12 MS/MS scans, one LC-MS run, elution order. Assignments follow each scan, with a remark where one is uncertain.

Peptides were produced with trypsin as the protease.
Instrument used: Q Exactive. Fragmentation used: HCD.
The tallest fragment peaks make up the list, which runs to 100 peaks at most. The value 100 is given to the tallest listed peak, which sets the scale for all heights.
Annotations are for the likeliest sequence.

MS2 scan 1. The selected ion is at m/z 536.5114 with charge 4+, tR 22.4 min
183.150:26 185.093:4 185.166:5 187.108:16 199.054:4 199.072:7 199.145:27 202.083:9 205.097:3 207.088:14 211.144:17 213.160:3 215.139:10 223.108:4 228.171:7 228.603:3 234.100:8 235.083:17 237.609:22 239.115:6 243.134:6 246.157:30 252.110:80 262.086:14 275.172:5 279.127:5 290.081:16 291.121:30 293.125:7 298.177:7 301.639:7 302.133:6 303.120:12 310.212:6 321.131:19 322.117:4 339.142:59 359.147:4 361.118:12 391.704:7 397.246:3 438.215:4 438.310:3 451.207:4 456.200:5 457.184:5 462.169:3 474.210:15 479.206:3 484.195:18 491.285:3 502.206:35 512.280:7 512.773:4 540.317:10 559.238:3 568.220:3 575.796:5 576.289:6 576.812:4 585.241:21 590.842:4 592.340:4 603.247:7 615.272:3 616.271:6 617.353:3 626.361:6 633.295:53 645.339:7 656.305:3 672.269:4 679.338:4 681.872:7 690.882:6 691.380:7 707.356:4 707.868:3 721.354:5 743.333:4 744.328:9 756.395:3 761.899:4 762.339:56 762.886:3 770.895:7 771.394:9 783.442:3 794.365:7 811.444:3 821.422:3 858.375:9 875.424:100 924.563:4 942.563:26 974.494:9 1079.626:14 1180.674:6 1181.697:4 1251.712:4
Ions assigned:
- 228.171: y_2-H2O
- 234.100: b_2-H2O
- 235.083: b_2-NH3
- 252.110: b_2
- 293.125: b_5-H2O^2
- 298.177: internal SPI
- 302.133: b_5^2
- 310.212: internal PIV
- 321.131: b_3-H2O
- 322.117: b_3-NH3
- 339.142: b_3
- 361.118: internal C(+57.02)EA
- 397.246: internal SPIV
- 438.310: y_4-H2O
- 462.169: internal TC(+57.02)EA
- 474.210: a_4
- 484.195: b_4-H2O
- 502.206: b_4
- 540.317: y_10^2
- 585.241: b_5-H2O
- 590.842: y_11^2
- 603.247: b_5
- 617.353: y_12-H2O^2
- 626.361: y_12^2
- 633.295: b_17^3
- 681.872: y_13-H2O^2
- 690.882: y_13^2
- 691.380: y_13^2 13C
- 761.899: y_14-H2O^2
- 770.895: y_14^2
- 771.394: y_14^2 13C
- 821.422: y_15^2
- 924.563: y_9-H2O
- 942.563: y_9
- 1079.626: y_10
- 1180.674: y_11
- 1251.712: y_12
Ranking:
  HNSYTC(+57.02)EATHKTST(-18.01)SPIVK (25%)
  HNSYTC(+57.02)EATHKT(-18.01)STSPIVK (20%)
  HNSYTC(+57.02)EATHKTSTS(-18.01)PIVK (10%)
  HNSYTC(+57.02)EATHKTS(-18.01)TSPIVK (10%)
Neutral mass: 2142.016 Da

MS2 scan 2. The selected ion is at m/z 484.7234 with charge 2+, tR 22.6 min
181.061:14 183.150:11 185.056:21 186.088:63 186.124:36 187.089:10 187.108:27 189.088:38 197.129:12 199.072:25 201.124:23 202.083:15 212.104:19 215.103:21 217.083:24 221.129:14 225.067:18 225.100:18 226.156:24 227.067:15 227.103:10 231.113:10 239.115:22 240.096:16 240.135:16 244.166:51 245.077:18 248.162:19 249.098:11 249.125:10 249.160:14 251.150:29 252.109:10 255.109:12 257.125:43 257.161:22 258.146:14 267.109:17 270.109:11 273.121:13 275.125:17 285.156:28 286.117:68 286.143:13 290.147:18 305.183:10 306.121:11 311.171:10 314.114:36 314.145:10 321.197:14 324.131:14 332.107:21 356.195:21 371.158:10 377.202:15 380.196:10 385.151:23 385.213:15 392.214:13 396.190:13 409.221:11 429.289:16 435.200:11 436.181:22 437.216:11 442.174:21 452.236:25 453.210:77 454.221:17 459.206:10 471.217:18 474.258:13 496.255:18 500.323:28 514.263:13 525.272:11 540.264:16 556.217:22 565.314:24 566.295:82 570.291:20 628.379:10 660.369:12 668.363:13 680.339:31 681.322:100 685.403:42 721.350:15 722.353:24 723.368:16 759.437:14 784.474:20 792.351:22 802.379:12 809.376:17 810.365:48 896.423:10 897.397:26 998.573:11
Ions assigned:
- 270.109: b_3-H2O
- 273.121: y_2-NH3
- 290.147: y_2
- 435.200: y_3-H2O
- 436.181: y_3-NH3
- 453.210: y_3
- 566.295: y_4
- 681.322: y_5
- 792.351: y_6-H2O
- 810.365: y_6
- 897.397: y_7
Ranking:
  ASEDIYN(+0.98)R (99%)
Modified residues: deamidation on N7
Neutral mass: 967.432 Da
Order not shown by the fragments: N7-R8

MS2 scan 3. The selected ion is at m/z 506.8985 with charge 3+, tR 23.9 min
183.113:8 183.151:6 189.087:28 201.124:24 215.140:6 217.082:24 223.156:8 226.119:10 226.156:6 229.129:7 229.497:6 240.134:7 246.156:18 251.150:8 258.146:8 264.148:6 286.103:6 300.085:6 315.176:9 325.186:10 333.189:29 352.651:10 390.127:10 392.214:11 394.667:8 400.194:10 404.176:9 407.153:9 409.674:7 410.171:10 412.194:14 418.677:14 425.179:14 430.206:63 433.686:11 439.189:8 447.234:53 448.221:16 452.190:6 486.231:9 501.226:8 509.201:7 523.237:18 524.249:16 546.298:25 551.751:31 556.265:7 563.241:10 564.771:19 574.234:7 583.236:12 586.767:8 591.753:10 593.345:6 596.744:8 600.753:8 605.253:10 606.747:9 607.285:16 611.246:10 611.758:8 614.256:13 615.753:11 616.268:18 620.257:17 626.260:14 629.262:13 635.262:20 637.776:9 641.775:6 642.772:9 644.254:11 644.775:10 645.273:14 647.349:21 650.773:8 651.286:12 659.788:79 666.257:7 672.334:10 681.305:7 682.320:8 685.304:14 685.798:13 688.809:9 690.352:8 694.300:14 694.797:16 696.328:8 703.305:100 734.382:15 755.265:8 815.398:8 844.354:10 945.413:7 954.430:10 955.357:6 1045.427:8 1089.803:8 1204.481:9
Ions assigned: no assignments
Ranking: not identified
Neutral mass: 1517.674 Da

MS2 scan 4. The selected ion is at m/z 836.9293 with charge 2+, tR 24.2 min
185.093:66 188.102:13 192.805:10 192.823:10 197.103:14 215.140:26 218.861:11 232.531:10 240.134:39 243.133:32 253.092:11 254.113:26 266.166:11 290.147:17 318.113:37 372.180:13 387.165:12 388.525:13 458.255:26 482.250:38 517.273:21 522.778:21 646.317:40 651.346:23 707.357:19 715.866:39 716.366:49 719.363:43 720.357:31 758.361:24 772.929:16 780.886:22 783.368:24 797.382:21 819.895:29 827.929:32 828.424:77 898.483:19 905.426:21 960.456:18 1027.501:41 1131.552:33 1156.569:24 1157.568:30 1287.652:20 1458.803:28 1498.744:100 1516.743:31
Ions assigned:
- 215.140: a_2
- 243.133: b_2
- 290.147: y_2
- 372.180: b_3
- 387.165: y_3-NH3
- 458.255: y_7^2
- 517.273: y_4
- 522.778: y_8^2
- 646.317: y_5
- 651.346: y_10^2
- 707.357: y_11-NH3^2
- 715.866: y_11^2
- 716.366: y_11^2 13C
- 758.361: b_6
- 827.929: precursor-H2O^2
- 828.424: precursor-NH3^2
- 898.483: y_7-NH3
- 1498.744: b_12
Ranking:
  LQ(+0.98)EKEELRELNDR (98%)
Modified residues: deamidation on Q2
Neutral mass: 1671.844 Da
Order not shown by the fragments: L1-Q2, K4-E5, L7-R8, L10-N11

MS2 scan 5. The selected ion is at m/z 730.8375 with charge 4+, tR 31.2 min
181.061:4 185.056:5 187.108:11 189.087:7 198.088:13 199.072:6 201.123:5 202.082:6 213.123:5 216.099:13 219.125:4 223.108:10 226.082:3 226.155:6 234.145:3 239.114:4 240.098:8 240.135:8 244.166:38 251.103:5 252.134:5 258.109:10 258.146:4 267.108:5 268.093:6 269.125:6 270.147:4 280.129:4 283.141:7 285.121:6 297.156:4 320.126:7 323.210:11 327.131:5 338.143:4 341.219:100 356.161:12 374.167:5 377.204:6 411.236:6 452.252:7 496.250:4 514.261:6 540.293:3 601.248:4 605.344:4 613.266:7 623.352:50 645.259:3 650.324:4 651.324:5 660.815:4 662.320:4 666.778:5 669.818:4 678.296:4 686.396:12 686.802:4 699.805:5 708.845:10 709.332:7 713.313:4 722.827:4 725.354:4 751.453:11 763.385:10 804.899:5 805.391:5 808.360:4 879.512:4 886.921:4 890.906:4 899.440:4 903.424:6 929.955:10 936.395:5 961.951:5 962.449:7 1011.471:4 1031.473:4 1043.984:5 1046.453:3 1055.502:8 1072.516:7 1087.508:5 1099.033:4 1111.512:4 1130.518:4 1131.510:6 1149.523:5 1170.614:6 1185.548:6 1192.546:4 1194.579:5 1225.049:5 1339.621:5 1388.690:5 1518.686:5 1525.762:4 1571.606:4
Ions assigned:
- 226.155: y_2-H2O
- 244.166: y_2
- 269.125: b_3-H2O
- 283.141: internal PGQ
- 323.210: y_3-H2O
- 341.219: y_3
- 356.161: b_4-H2O
- 374.167: b_4
- 411.236: internal QKPG
- 452.252: y_4-NH3
- 623.352: y_6
- 751.453: y_7
- 763.385: y_12^2
- 879.512: y_8
- 929.955: y_15-CH4SO^2
- 961.951: y_15^2
- 962.449: y_15^2 13C
- 1130.518: y_18^2
- 1170.614: y_10
- 1388.690: y_11
- 1525.762: y_12
Ranking:
  ASQSVSTSSYSYM(+15.99)HW(+31.99)YQQKPGQPPK (40%)
Neutral mass: 2919.321 Da

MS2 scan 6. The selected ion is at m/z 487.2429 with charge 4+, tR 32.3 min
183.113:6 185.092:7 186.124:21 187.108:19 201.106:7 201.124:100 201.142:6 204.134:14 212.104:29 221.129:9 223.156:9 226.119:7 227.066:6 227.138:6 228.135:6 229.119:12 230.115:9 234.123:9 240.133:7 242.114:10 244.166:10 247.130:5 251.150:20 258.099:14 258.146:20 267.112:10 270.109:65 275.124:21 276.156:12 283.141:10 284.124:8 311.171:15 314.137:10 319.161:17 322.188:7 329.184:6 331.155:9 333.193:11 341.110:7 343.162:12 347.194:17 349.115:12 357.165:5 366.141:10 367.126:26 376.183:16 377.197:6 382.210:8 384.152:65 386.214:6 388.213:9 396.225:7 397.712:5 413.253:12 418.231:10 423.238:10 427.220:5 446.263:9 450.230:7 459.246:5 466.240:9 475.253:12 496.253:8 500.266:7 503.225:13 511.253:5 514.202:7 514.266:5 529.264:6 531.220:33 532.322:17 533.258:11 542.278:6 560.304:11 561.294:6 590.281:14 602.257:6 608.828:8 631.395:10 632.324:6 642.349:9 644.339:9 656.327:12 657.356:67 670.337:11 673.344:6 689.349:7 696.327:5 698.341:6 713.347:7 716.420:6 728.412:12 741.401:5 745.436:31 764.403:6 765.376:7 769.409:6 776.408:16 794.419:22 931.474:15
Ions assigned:
- 212.104: internal GAT-H2O
- 230.115: internal GAT
- 242.114: a_2
- 258.146: y_2-H2O
- 270.109: b_2
- 276.156: y_2
- 311.171: internal PNV
- 322.188: internal AIH
- 329.184: y_6^2
- 347.194: y_3
- 366.141: b_3-H2O
- 367.126: b_3-NH3
- 382.210: internal PNVA
- 384.152: b_3
- 397.712: y_7^2
- 423.238: internal TAIH
- 446.263: y_4
- 459.246: internal AIHH
- 466.240: y_8^2
- 503.225: a_4
- 511.253: internal PNVAE
- 514.266: y_9-NH3^2
- 531.220: b_4
- 560.304: y_5
- 602.257: b_5
- 608.828: y_11^2
- 644.339: y_12^2
- 657.356: y_6
- 776.408: y_7-H2O
- 794.419: y_7
- 931.474: y_8
Ranking:
  (+26.02)-DQNFAGATAIHHPNVAEK (85%)
Modified residues: an acetaldehyde adduct on the N-terminus
Source protein: Lysyl endopeptidase (Q7M135)
Protein's organism: Lysobacter enzymogenes
Neutral mass: 1944.942 Da
Order not shown by the fragments: D1-Q2, T8-I10, E17-K18

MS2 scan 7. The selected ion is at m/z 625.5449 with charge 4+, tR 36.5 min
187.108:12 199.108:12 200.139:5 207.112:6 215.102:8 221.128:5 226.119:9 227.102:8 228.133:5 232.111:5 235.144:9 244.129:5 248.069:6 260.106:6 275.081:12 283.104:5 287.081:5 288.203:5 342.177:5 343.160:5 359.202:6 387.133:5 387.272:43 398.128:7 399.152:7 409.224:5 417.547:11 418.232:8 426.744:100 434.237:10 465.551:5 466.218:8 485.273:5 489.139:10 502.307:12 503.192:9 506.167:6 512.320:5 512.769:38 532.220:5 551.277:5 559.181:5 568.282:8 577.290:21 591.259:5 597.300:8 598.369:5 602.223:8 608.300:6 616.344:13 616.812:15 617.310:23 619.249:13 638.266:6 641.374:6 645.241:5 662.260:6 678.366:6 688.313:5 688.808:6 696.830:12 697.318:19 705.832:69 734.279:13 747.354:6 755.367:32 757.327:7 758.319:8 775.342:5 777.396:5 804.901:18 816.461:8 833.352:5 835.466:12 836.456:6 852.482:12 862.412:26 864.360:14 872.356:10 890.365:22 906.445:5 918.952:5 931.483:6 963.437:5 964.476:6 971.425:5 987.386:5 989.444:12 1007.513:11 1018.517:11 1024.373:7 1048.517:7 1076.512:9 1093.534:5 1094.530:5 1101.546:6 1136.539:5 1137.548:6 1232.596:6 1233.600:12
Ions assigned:
- 187.108: internal VS
- 199.108: internal PE-CO
- 200.139: internal NI-CO
- 215.102: internal DV
- 226.119: b_3-H2O
- 227.102: internal PE
- 228.133: internal NI
- 232.111: internal VC(+57.02)-CO
- 244.129: b_3
- 248.069: internal SC(+57.02)
- 260.106: internal VC(+57.02)
- 275.081: internal C(+57.02)N
- 288.203: y_2
- 343.160: internal NID
- 387.133: internal C(+57.02)PE
- 387.272: y_3
- 399.152: internal PEGN(+0.98)
- 417.547: y_11^3
- 418.232: y_7-NH3^2
- 426.744: y_7^2
- 466.218: internal N(+0.98)GHR
- 485.273: y_4-NH3
- 503.192: internal C(+57.02)NID
- 512.769: y_9^2
- 568.282: y_10-H2O^2
- 577.290: y_10^2
- 616.812: y_11-H2O^2
- 617.310: y_11-H2O^2 13C
- 641.374: y_5-NH3
- 662.260: b_7
- 696.830: y_12-H2O^2
- 697.318: y_12-NH3^2
- 705.832: y_12^2
- 755.367: y_13^2
- 757.327: b_8-H2O
- 758.319: b_8-NH3
- 775.342: b_8
- 804.901: y_14^2
- 852.482: y_7
- 862.412: y_15^2
- 872.356: b_9-H2O
- 890.365: b_9
- 918.952: y_16^2
- 971.425: b_10-H2O
- 989.444: b_10
- 1007.513: y_9-NH3
- 1136.539: y_10-NH3
- 1137.548: y_10-NH3 13C
- 1233.600: y_11-NH3
Ranking:
  GVSGSC(+57.02)NIDVVC(+57.02)PEGN(+0.98)GHRDVIR selected as M+1 (90%)
Modified residues: carbamidomethylation on C6, carbamidomethylation on C12 and deamidation on N16
Source protein: Lysyl endopeptidase (Q7M135)
Protein's organism: Lysobacter enzymogenes
Neutral mass: 2498.150 Da (M+1 peak)
Order not shown by the fragments: G1-S3, G4-N7, G15-N16, G17-D20, I22-R23

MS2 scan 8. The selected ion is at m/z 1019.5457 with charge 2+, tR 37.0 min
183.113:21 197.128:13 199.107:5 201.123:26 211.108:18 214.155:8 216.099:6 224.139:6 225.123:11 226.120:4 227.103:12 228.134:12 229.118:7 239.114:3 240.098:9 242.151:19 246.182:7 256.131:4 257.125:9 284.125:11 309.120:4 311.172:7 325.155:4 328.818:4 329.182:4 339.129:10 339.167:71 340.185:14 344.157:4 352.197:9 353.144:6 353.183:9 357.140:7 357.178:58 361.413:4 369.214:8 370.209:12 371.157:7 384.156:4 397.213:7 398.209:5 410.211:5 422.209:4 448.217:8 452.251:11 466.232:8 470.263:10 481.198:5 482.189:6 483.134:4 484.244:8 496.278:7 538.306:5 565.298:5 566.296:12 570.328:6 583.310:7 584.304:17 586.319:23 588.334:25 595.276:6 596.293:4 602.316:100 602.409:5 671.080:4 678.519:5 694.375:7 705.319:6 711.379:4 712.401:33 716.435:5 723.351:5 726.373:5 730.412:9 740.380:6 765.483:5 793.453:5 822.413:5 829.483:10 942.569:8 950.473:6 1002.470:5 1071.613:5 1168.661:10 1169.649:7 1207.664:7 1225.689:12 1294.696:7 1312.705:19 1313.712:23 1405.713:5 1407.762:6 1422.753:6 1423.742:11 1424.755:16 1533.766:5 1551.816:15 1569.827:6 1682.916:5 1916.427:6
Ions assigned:
- 201.123: a_2
- 211.108: b_2-H2O
- 216.099: internal GAS
- 226.120: internal PGA
- 229.118: b_2
- 246.182: y_2
- 284.125: internal GPE
- 329.182: a_3
- 339.167: b_3-H2O
- 340.185: internal PEL
- 344.157: internal QQS
- 357.178: b_3
- 369.214: internal EK(+14.02)P
- 370.209: internal QLQ
- 371.157: internal SGPE
- 397.213: internal GPEL
- 452.251: b_4-H2O
- 470.263: b_4
- 726.373: b_6
- 829.483: y_8
- 942.569: y_9
- 950.473: b_9-NH3
- 1071.613: y_10
- 1168.661: y_11
- 1207.664: y_12-H2O
- 1225.689: y_12
- 1294.696: y_13-H2O
- 1312.705: y_13
- 1313.712: y_13 13C
- 1422.753: y_14-H2O
- 1423.742: y_14-NH3
- 1424.755: y_14-NH3 13C
- 1551.816: y_15-NH3
Ranking:
  EVQLQQSGPELEK(+14.02)PGASVK (50%)
  EVQLQQSGPELE(+14.02)KPGASVK (35%)
Neutral mass: 2037.077 Da

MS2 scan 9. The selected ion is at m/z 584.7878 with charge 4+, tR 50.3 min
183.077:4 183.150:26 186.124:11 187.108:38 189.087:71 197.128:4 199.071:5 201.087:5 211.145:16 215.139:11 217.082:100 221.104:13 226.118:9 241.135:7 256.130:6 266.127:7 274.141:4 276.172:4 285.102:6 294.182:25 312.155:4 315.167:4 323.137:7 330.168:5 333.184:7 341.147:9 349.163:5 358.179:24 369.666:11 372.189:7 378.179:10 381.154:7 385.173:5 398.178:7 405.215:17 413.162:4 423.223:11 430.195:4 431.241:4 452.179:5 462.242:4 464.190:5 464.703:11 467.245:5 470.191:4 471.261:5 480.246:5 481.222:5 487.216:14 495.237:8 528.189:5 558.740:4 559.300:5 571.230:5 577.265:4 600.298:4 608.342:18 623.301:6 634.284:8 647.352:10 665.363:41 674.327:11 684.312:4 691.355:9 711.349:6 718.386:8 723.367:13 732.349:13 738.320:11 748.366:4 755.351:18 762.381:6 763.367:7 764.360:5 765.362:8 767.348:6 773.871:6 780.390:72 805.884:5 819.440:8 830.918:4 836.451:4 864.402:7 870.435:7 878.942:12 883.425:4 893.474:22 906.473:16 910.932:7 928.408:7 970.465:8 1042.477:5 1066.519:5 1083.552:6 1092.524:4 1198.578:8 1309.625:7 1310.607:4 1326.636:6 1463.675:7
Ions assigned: no assignments
Ranking: no confident match
Neutral mass: 2335.122 Da

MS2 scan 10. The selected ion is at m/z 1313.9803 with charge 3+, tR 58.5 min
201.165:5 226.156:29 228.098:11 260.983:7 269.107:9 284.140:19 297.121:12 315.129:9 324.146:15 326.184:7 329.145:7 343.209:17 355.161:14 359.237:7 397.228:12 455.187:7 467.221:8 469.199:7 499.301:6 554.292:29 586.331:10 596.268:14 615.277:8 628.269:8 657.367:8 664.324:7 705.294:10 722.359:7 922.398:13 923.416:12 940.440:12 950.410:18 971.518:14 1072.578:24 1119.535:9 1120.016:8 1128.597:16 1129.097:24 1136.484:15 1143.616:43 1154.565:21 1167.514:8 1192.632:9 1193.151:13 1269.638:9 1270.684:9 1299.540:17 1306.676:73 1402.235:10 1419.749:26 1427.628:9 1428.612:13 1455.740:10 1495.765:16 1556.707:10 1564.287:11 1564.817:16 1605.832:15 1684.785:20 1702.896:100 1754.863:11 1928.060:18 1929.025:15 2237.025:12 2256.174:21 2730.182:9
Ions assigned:
- 226.156: internal KP
- 228.098: b_3-H2O
- 269.107: internal MH
- 284.140: internal PW
- 315.129: b_4-H2O
- 324.146: internal HW
- 326.184: y_3-NH3
- 329.145: internal PGSS
- 343.209: y_3
- 455.187: internal MHW
- 499.301: y_5
- 554.292: internal PGSSPK
- 586.331: y_6
- 657.367: y_7
- 705.294: b_12-H2O^2
- 950.410: b_9
- 971.518: y_10
- 1072.578: y_11
- 1119.535: b_20^2
- 1128.597: y_22^2
- 1129.097: y_22^2 13C
- 1136.484: b_10
- 1143.616: y_12
- 1192.632: y_23^2
- 1299.540: b_11
- 1306.676: y_13
- 1419.749: y_14
- 1427.628: b_12
- 1495.765: y_27^2
- 1564.287: y_28^2
- 1605.832: y_15
- 1702.896: y_16
- 1754.863: y_31^2
- 1928.060: y_18
- 2256.174: y_22
Ranking:
  ASSSVSYMHWYQQ(+0.98)KPGSSPKPWIYATSNLASGVPAR (55%)
  ASSSVSYMHWYQ(+0.98)QKPGSSPKPWIYATSNLASGVPAR (45%)
Neutral mass: 3938.919 Da

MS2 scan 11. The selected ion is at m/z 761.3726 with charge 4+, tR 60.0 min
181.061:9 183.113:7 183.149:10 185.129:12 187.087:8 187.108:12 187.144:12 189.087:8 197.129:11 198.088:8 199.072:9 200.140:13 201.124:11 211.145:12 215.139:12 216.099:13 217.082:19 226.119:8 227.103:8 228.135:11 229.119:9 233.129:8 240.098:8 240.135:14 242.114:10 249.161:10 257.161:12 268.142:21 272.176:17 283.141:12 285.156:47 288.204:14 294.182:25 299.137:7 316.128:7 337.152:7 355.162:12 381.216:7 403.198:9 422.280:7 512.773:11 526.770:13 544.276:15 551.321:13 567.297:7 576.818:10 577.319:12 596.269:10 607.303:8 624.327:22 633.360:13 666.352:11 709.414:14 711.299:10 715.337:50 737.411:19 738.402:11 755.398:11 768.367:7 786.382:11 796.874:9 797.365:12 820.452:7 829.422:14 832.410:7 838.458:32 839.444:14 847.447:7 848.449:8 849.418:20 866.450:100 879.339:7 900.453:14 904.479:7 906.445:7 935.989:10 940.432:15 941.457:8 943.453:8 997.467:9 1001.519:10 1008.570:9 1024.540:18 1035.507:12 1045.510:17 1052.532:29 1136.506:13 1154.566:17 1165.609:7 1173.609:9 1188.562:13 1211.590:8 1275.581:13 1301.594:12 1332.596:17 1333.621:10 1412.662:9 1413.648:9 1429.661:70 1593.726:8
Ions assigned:
- 242.114: internal PGS
- 268.142: b_2-NH3
- 283.141: internal PGQ
- 294.182: y_2
- 299.137: internal PGSG
- 422.280: y_3
- 526.770: b_9^2
- 551.321: y_4
- 567.297: b_5
- 607.303: b_6-NH3
- 624.327: b_6
- 666.352: y_5
- 709.414: a_7
- 715.337: y_13^2
- 737.411: b_7
- 796.874: y_14^2
- 829.422: y_6
- 838.458: a_8
- 848.449: b_8-H2O
- 849.418: b_8-NH3
- 866.450: b_8
- 943.453: y_7
- 1024.540: a_9
- 1035.507: b_9-NH3
- 1052.532: b_9
- 1165.609: b_10
- 1188.562: y_10
- 1275.581: y_11
- 1332.596: y_12
- 1429.661: y_13
Ranking:
  QRPGQGLEWIGDIYPGSGSTNYN(+0.98)EKFK (98%)
Modified residues: deamidation on N23
Neutral mass: 3041.461 Da
Order not shown by the fragments: Q1-Q5, G11-I13, G18-T20, F26-K27

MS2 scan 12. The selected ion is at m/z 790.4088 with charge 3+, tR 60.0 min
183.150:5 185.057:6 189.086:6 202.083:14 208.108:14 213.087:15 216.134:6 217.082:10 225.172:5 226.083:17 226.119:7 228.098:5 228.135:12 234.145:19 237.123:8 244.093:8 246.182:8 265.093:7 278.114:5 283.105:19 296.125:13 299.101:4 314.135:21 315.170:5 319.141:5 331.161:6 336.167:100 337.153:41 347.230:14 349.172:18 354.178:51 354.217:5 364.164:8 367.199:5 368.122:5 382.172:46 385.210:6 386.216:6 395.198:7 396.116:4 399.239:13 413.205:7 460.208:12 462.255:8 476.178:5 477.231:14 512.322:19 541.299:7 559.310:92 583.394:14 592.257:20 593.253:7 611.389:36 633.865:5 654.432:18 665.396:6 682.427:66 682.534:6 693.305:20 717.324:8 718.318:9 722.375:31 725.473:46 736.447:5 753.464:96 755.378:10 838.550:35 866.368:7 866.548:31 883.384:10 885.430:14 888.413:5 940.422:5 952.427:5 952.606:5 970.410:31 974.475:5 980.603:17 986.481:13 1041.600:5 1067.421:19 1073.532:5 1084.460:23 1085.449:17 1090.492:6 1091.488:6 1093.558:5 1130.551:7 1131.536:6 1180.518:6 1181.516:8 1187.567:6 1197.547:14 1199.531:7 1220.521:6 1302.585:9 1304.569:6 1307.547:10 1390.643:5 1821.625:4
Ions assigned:
- 202.083: internal GGS
- 246.182: y_2
- 296.125: internal PDT-H2O
- 314.135: internal PDT
- 315.170: internal INS
- 347.230: y_3
- 399.239: b_3
- 413.205: internal PDTV
- 462.255: y_4
- 512.322: b_4
- 541.299: y_5-H2O
- 559.310: y_5
- 583.394: a_5
- 611.389: b_5
- 654.432: a_6
- 665.396: b_6-NH3
- 682.427: b_6
- 722.375: y_6
- 725.473: a_7
- 736.447: b_7-NH3
- 753.464: b_7
- 838.550: a_8
- 866.548: b_8
- 885.430: y_7
- 980.603: b_9
- 986.481: y_8
- 1073.532: y_9
- 1130.551: y_10
- 1187.567: y_11
- 1302.585: y_12
Ranking:
  RLELVAAINSN(+0.98)GGSTYYPDTVK (90%)
Modified residues: deamidation on N11
Neutral mass: 2368.205 Da
Order not shown by the fragments: R1-E3, V21-K22